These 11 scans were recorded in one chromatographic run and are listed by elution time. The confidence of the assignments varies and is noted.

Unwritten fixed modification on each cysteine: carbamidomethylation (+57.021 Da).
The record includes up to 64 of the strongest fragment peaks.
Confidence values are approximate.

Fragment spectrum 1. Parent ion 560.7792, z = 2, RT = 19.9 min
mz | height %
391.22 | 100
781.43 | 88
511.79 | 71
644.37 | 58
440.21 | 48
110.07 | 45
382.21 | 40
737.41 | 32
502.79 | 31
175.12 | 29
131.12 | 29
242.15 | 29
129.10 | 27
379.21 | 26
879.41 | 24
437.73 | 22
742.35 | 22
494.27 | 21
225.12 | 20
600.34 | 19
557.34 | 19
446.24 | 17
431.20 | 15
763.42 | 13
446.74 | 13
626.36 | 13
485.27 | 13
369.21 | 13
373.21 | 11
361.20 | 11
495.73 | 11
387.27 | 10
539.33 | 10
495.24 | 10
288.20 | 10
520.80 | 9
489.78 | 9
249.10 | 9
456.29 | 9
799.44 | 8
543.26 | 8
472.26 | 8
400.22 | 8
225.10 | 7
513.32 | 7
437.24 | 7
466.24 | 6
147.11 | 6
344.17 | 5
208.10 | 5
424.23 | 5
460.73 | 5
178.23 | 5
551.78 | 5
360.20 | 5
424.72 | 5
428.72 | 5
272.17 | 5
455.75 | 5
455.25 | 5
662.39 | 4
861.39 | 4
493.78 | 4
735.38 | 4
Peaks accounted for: 175.12 y1 | 288.20 y2 | 387.27 y3 | 742.35 y6 | 879.41 y7 | 440.21 y7++ | 242.15 b2 | 379.21 b3 | 466.24 b4 | 456.29 y4-H3PO4 | 557.34 y5-H3PO4 | 644.37 y6-H3PO4 | 781.43 y7-H3PO4 | 861.39 y7-H2O | 391.22 y7-H3PO4++ | 431.20 y7-H2O++ | 455.25 y8-H3PO4++ | 495.24 y8-H2O++ | 495.73 y8-NH3++ | 225.12 b2-NH3 | 361.20 b3-H2O | 735.38 b7-H3PO4 | 511.79 p-H3PO4++ | 551.78 p-H2O++ | 225.10 int(HS) | 110.07 Imm-H
Matches:
#1 LQHSTS[Phospho]VLR - good, 90%
#2 LQHST[Phospho]SVLR - speculative, 10%
These differ only in where the modification sits.
PTMs: phosphorylation on S6; Backbone bonds with an ion: 6 of 8; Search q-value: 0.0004

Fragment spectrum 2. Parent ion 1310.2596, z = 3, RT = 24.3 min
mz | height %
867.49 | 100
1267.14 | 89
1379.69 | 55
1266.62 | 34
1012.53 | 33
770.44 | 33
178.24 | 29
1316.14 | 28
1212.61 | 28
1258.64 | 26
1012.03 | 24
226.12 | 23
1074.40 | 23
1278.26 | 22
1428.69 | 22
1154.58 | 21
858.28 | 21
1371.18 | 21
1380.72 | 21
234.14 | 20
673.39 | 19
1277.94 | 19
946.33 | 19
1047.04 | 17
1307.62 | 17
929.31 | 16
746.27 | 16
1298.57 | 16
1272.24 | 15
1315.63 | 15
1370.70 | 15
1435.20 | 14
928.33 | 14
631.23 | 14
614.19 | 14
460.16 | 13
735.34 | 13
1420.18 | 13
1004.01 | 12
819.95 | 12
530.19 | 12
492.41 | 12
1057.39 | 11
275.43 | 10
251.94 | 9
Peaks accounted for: 234.14 y2 | 673.39 y6 | 770.44 y7 | 867.49 y8 | 1012.03 y19++ | 1315.63 y24++ | 530.19 b6 | 631.23 b7 | 746.27 b8 | 946.33 b10 | 1074.40 b11 | 1266.62 y24-H3PO4++ | 858.28 b9-NH3 | 928.33 b10-H2O | 929.31 b10-NH3 | 1057.39 b11-NH3 | 460.16 int(ENTD) | 1012.53 y19++ isotope | 1316.14 y24++ isotope
Matches:
#1 DGGGENTDEAQPQPQSQS[Phospho]PSSNKRPSNSTPPPTQLSK - tentative, 60%
#2 DGGGENTDEAQPQPQS[Phospho]QSPSSNKRPSNSTPPPTQLSK - speculative, 15%
These differ only in where the modification sits.

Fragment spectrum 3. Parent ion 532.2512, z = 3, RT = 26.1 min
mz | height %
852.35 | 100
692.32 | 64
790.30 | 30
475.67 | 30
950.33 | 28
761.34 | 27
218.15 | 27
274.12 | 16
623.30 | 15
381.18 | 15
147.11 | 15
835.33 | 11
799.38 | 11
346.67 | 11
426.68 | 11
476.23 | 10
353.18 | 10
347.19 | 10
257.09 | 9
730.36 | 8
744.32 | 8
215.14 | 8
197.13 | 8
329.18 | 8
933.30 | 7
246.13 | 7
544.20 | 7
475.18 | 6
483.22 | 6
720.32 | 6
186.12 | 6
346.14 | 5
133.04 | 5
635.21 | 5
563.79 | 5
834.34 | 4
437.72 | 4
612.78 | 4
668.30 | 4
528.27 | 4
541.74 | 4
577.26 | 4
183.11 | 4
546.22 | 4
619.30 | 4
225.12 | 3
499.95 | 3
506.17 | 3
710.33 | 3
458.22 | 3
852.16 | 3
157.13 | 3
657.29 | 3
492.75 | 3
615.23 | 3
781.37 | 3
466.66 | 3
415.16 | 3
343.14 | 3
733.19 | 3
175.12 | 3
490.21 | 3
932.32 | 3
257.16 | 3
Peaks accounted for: 147.11 y1 | 730.36 y6 | 541.74 y9++ | 577.26 y10++ | 612.78 y11++ | 799.38 y7-H3PO4 | 492.75 y9-H3PO4++ | 563.79 y11-H3PO4++ | 668.30 y12-NH3++ | 225.12 b2-H2O | 353.18 b3-H2O | 215.14 a2
Matches:
#1 ELQAAGKS[Phospho]PEDLEK - good, 90%
PTMs: phosphorylation on S8; Backbone bonds with an ion: 5 of 13; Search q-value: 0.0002

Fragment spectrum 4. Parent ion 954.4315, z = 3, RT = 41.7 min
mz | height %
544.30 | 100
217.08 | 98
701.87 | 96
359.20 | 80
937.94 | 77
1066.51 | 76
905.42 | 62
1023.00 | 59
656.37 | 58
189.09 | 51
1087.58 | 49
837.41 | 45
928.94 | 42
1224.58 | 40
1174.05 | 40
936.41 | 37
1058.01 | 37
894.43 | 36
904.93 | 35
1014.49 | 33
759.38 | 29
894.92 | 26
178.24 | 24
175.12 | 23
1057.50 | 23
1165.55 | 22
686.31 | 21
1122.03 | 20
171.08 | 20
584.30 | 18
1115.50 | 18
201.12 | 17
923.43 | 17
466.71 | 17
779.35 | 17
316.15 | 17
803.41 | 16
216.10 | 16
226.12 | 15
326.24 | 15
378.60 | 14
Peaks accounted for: 175.12 y1 | 656.37 y6 | 1087.58 y10 | 544.30 y10++ | 701.87 y13++ | 759.38 y14++ | 1115.50 y21++ | 217.08 b2 | 316.15 b3 | 837.41 y16-H3PO4++ | 894.43 y17-H3PO4++ | 937.94 y18-H3PO4++ | 1023.00 y20-H3PO4++ | 1066.51 y21-H3PO4++ | 1174.05 y23-H3PO4++ | 1224.58 y24-H3PO4++ | 189.09 a2 | 201.12 int(VT) | 216.10 int(SQ)
Matches:
#1 SEVTSQSGLSNS[Phospho]SDSLDSSTRPPSVTR - tentative, 60%
#2 SEVTSQSGLSNSS[Phospho]DSLDSSTRPPSVTR - tentative, 40%
These differ only in where the modification sits.

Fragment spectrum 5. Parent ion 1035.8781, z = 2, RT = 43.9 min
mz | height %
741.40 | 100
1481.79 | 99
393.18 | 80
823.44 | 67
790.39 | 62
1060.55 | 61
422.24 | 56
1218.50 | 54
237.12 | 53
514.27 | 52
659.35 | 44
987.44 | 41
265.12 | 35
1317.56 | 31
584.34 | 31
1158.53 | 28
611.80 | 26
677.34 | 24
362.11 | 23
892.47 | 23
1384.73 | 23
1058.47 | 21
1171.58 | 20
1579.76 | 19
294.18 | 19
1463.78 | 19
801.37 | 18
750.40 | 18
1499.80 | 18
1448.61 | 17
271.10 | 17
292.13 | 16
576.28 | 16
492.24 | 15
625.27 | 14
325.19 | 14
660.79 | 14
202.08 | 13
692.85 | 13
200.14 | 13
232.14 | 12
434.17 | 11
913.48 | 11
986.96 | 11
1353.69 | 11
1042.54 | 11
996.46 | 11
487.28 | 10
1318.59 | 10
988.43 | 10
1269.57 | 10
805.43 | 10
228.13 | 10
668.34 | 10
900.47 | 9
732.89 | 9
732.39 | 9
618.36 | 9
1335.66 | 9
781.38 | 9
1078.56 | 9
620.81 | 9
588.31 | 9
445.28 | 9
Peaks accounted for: 232.14 y2 | 514.27 y5 | 202.08 b2 | 362.11 b3 | 801.37 y8-H3PO4 | 987.44 y10-H3PO4 | 1058.47 y11-H3PO4 | 1218.50 y12-H3PO4 | 1317.56 y13-H3PO4 | 1448.61 y14-H3PO4
Matches:
#1 SNCYMVCAGESMS[Phospho]PGQGR - fair, 75%
#2 SNCYMVCAGES[Phospho]MSPGQGR - speculative, 25%
These differ only in where the modification sits.

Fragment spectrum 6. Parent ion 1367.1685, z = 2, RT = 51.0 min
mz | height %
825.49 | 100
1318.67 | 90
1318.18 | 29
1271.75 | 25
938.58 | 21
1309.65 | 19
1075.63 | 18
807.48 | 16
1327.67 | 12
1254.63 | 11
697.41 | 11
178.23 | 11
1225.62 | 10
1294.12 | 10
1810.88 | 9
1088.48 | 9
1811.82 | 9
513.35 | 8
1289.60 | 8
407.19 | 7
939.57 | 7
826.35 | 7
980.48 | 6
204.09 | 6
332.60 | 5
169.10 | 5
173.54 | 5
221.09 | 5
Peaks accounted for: 513.35 y4 | 825.49 y7 | 938.58 y8 | 1075.63 y9 | 1271.75 y11 | 407.19 b4 | 1294.12 b23++ | 807.48 y7-H2O | 169.10 b2-H2O | 1810.88 b17-H3PO4 | 1318.18 p-H3PO4++ | 221.09 int(YG)
Matches:
#1 SVYGVTDETQSQS[Phospho]PVHIPSQPIRK - fair, 65%
#2 SVYGVTDETQS[Phospho]QSPVHIPSQPIRK - speculative, 10%
#3 SVYGVT[Phospho]DETQSQSPVHIPSQPIRK - speculative, 5%
These differ only in where the modification sits.

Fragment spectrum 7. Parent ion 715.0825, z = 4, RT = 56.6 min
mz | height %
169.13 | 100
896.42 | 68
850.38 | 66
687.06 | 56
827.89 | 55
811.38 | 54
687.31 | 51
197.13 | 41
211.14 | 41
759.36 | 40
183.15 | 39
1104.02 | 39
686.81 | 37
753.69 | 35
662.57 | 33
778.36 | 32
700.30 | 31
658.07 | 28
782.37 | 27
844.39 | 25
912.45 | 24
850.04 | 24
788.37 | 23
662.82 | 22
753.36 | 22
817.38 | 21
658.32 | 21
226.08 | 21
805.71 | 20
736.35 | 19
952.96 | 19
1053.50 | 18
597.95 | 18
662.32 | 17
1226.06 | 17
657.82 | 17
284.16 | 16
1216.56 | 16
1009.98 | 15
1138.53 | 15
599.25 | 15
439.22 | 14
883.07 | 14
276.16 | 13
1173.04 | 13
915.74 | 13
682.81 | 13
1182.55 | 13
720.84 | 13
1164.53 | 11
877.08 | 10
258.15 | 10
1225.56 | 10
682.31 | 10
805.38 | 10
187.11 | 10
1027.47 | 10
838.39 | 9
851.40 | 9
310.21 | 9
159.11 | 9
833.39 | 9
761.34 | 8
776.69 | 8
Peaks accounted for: 276.16 y2 | 439.22 y3 | 599.25 y4 | 700.30 y5 | 912.45 y7 | 1027.47 y8 | 720.84 y11++ | 778.36 y12++ | 827.89 y13++ | 896.42 y14++ | 597.95 y14+++ | 952.96 y15++ | 1009.98 y16++ | 1053.50 y17++ | 1104.02 y18++ | 736.35 y18+++ | 850.04 y21+++ | 883.07 y22+++ | 686.81 y23++++ | 211.14 b2 | 310.21 b3 | 682.31 b18+++ | 753.69 b20+++ | 258.15 y2-H2O | 1182.55 y20-NH3++ | 1225.56 y21-H3PO4++ | 183.15 a2 | 169.13 int(PV-CO) | 197.13 int(PV) | 687.06 y23++++ isotope | 687.31 y23++++ 2nd isotope | 850.38 y21+++ isotope | 1226.06 y21-H3PO4++ isotope
Matches:
#1 LPVS[Phospho]SSTSNLHVDREQDVITCYEK - tentative, 45%
#2 LPVSSS[Phospho]TSNLHVDREQDVITCYEK - speculative, 25%
#3 LPVSS[Phospho]STSNLHVDREQDVITCYEK - speculative, 20%
These differ only in where the modification sits.

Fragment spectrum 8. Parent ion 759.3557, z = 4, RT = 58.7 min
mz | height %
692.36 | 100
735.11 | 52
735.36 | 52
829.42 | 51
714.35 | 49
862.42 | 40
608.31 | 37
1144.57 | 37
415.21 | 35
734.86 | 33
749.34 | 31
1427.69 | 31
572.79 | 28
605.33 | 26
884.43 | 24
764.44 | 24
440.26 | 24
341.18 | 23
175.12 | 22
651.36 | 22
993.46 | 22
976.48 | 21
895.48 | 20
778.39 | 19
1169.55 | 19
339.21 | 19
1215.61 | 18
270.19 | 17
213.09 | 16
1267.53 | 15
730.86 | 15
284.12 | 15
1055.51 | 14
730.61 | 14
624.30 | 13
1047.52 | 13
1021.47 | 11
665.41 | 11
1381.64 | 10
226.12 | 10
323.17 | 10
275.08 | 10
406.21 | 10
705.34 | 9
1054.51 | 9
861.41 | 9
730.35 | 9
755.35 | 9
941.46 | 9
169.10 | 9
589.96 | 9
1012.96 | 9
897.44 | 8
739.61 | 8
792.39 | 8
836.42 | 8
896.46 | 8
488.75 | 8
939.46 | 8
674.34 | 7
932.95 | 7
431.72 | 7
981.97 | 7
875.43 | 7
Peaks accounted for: 175.12 y1 | 605.33 y5 | 692.36 y6 | 829.42 y7 | 415.21 y7++ | 976.48 y8 | 488.75 y8++ | 1047.52 y9 | 1144.57 y10 | 572.79 y10++ | 1215.61 y11 | 608.31 y11++ | 1427.69 y13 | 714.35 y13++ | 778.39 y14++ | 884.43 y16++ | 589.96 y16+++ | 941.46 y17++ | 1021.47 y18++ | 270.19 b2 | 749.34 b6 | 862.42 b7 | 431.72 b7++ | 993.46 b8 | 1267.53 b10 | 674.34 y6-H2O | 406.21 y7-H2O++ | 705.34 y13-H2O++ | 875.43 y16-H2O++ | 932.95 y17-NH3++ | 1012.96 y18-NH3++ | 339.21 b3-H3PO4 | 440.26 b4-H3PO4 | 651.36 b6-H3PO4 | 764.44 b7-H3PO4 | 895.48 b8-H3PO4 | 1055.51 b9-H3PO4 | 1169.55 b10-H3PO4 | 1381.64 b12-H3PO4 | 861.41 b15-H3PO4++ | 1054.51 b19-H3PO4++ | 734.86 p-H3PO4++++ | 169.10 int(AP) | 213.09 int(PD) | 275.08 int(CN) | 284.12 int(PDA) | 341.18 int(PDK) | 624.30 int(PDKPDA) | 735.11 p-H3PO4++++ isotope | 735.36 p-H3PO4++++ 2nd isotope
Matches:
#1 RLS[Phospho]TPNLMCNPDKPDAPAFHSSTLER - tentative, 60%
#2 RLST[Phospho]PNLMCNPDKPDAPAFHSSTLER - tentative, 40%
These differ only in where the modification sits.

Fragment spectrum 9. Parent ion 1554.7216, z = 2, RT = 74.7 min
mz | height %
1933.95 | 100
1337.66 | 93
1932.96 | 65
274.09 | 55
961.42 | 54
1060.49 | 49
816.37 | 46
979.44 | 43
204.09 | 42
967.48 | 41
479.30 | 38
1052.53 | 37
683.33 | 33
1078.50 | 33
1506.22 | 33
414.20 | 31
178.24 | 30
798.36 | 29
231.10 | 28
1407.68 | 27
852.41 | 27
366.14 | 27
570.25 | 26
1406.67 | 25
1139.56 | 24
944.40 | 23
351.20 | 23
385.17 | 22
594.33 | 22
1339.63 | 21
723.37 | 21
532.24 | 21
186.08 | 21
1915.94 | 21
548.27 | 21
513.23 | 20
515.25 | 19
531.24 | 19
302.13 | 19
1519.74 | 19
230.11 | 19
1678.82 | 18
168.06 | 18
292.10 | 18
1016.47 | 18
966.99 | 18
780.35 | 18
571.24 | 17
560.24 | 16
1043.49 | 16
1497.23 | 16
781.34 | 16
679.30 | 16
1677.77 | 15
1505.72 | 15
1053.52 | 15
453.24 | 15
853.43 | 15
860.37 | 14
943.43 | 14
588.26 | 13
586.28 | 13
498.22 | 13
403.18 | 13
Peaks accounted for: 351.20 y3 | 479.30 y4 | 594.33 y5 | 723.37 y6 | 852.41 y7 | 1052.53 y9 | 1139.56 y10 | 1337.66 y12 | 231.10 b2 | 302.13 b3 | 403.18 b4 | 531.24 b5 | 588.26 b6 | 816.37 b8 | 979.44 b9 | 1078.50 b10 | 1406.67 y13-H3PO4 | 1932.96 y19-H3PO4 | 966.99 y19-H3PO4++ | 385.17 b4-H2O | 513.23 b5-H2O | 570.25 b6-H2O | 571.24 b6-NH3 | 683.33 b7-H2O | 798.36 b8-H2O | 961.42 b9-H2O | 1060.49 b10-H2O | 1505.72 p-H3PO4++ | 230.11 int(TQ) | 414.20 int(QGLD) | 1407.68 y13-H3PO4 isotope | 1506.22 p-H3PO4++ isotope | 1933.95 y19-H3PO4 isotope
Matches:
#1 TEATQGLDYVPSAGTIS[Phospho]PTSSLEEDKGFK - good, 95%
PTMs: phosphorylation on S17; Backbone bonds with an ion: 16 of 28; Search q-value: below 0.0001

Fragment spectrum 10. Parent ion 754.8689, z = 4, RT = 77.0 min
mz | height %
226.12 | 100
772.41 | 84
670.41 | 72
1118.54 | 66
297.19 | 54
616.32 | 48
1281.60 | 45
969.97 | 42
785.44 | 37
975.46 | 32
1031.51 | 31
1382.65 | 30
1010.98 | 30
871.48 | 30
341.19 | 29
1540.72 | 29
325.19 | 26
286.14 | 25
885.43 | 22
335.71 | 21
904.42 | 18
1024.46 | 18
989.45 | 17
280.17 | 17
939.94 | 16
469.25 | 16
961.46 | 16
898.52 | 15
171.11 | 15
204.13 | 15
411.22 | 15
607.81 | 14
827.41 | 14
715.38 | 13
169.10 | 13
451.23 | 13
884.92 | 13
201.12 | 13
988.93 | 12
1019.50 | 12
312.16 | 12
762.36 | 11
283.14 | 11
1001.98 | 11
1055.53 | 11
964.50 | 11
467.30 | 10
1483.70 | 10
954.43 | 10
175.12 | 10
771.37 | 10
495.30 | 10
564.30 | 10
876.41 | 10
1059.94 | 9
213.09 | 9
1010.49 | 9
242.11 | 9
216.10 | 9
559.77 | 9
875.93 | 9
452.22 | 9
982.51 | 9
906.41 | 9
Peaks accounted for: 670.41 y6 | 335.71 y6++ | 785.44 y7 | 898.52 y8 | 961.46 y18++ | 988.93 b17++ | 1024.46 b18++ | 904.42 b16-H3PO4++ | 939.94 b17-H3PO4++ | 975.46 b18-H3PO4++ | 1010.98 b19-H3PO4++ | 312.16 int(PDV) | 411.22 int(PDVV)
Matches:
#1 IKEEVLS[Phospho]ESETEAHQDAAALDPDVVIK - fair, 65%
#2 IKEEVLSES[Phospho]ETEAHQDAAALDPDVVIK - speculative, 20%
These differ only in where the modification sits.
Another precursor seems to contribute: GPAVGIDLGTTYSCVGVFQHGK, 3+, precursor 755.04. Ions: 204.13 y2 | 226.12 b3 | 325.19 b4 | 341.19 y3 | 469.25 y4 | 495.30 b6 | 616.32 y5 | 772.41 y7 | 871.48 y8 | 1031.51 y9 | 1118.54 y10 | 1382.65 y12 | 1483.70 y13 | 1540.72 y14

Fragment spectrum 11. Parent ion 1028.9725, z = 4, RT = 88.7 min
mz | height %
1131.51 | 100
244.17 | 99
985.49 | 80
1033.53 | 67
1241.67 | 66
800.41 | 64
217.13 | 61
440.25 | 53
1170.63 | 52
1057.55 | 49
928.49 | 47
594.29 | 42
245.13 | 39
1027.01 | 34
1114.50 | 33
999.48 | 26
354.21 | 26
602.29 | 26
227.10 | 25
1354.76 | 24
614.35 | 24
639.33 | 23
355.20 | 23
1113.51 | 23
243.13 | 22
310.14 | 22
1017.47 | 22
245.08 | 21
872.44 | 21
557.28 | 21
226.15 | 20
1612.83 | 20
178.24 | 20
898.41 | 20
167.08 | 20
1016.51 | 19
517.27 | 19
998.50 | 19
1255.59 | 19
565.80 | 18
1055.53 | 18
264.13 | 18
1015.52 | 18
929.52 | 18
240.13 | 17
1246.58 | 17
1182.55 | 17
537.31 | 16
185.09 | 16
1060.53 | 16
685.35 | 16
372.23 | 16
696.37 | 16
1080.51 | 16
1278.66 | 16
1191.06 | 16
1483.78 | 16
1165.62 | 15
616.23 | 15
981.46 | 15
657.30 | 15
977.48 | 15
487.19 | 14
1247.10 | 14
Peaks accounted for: 244.17 y2 | 372.23 y3 | 614.35 y5 | 800.41 y7 | 928.49 y8 | 1057.55 y9 | 1170.63 y10 | 1241.67 y11 | 1354.76 y12 | 1483.78 y13 | 1612.83 y14 | 872.44 y15++ | 985.49 y17++ | 1191.06 y20++ | 1017.47 b9 | 1131.51 b10 | 226.15 y2-H2O | 354.21 y3-H2O | 355.20 y3-NH3 | 1027.01 y18-H3PO4++ | 1182.55 y20-NH3++ | 440.25 b4-H3PO4 | 537.31 b5-H3PO4 | 898.41 b8-H2O | 1033.53 b10-H3PO4 | 1113.51 b10-H2O | 1114.50 b10-NH3 | 517.27 b10-H3PO4++ | 565.80 b11-H3PO4++ | 639.33 b12-H3PO4++ | 167.08 int(PS-H2O) | 185.09 int(PS) | 217.13 int(PF-CO) | 227.10 int(PE) | 243.13 int(LE) | 245.08 int(ED) | 245.13 int(PF) | 487.19 int(PEME) | 594.29 int(PPPSTN) | 616.23 int(PEMEE)
Matches:
#1 KLES[Phospho]PPPSTNPFLEDETT[Phospho]PEMEELALEKGELEQPK - good, 95%
PTMs: phosphorylation on S4 and phosphorylation on T18; Backbone bonds with an ion: 16 of 34

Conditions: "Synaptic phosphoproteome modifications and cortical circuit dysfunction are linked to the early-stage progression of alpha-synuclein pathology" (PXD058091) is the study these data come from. Sample organism: Mus musculus. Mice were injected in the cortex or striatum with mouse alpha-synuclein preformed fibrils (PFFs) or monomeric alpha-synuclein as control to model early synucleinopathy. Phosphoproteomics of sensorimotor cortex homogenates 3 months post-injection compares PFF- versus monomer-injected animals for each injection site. Experimental condition: strain: C57; material: sensorimotor cortex homogenate; treatment: alpha-synuclein preformed fibrils; time: 3 months post-injection; extract: phosphopeptide enrichment (PolyMAC). The proteins underwent trypsin digestion. Fragment spectra were generated by HCD and measured on Orbitrap Fusion Lumos.